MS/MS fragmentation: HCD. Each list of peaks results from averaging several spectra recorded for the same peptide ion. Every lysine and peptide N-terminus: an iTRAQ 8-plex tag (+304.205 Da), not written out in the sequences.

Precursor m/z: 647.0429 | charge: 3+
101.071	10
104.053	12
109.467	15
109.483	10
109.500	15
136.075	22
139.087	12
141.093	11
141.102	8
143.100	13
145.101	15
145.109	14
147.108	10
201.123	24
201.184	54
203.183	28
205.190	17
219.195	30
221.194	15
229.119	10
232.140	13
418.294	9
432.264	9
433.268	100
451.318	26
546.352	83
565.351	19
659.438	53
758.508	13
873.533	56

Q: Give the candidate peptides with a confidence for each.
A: QILVDLQMENK
Posterior probability: 99%
Other possibilities: nothing close

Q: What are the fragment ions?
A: 451.318 = y1 | 433.268 = b1 | 546.352 = b2 | 659.438 = b3 | 758.508 = b4 | 873.533 = b5 | 201.123 = int(DL-CO) | 229.119 = int(DL) | 101.071 = imm. Q | 104.053 = imm. M

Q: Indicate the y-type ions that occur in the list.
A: y1.

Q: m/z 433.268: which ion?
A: The peak at m/z 433.268 belongs to b1, i.e. the first residue (Q), charge 1+.

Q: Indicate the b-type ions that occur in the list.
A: b1, b2, b3, b4 and b5.